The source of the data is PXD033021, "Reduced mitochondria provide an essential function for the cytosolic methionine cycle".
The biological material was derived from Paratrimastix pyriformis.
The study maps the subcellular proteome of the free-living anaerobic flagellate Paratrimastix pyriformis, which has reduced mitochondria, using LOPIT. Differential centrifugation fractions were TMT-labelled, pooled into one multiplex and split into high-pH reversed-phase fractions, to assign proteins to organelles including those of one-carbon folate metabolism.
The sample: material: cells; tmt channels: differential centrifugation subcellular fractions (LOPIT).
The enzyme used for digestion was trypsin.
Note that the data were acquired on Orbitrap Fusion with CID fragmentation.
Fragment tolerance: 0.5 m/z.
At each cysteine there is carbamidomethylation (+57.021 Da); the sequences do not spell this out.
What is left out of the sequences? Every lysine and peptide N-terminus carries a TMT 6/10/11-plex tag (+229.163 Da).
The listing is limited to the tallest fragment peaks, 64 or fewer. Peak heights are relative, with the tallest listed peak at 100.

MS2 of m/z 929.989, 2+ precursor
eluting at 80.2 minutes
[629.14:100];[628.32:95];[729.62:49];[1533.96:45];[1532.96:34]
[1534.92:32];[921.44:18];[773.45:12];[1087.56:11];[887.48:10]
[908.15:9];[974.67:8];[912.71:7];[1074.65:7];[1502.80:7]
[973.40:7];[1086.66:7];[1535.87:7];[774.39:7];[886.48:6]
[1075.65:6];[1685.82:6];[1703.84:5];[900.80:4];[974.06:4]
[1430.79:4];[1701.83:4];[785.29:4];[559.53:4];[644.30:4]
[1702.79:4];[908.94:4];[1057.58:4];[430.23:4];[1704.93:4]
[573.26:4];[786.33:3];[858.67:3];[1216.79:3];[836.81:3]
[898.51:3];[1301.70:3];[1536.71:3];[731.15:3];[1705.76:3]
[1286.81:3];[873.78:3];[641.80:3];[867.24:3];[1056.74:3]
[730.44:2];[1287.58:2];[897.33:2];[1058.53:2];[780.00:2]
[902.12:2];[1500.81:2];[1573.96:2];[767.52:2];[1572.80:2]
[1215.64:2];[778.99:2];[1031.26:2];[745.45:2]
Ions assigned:
430.23 y4
559.53 y5
573.26 b5
644.30 b6
745.45 a7
767.52 y7-H2O
773.45 b7
774.39 b7 iso1
785.29 y7
1074.65 b10
1075.65 b10 iso1
1086.66 y10
1215.64 y11
1286.81 y12
1500.81 b14
1572.80 y16
1573.96 y16 iso1
Match: GAGGTAEISTPEEAALR [90%]
PTMs: only the fixed ones
Formula: C75[13C]4H132N21[15N]O29
Stretches of unproven order: A2-T5, I8-T10, P11-E12, A15-R17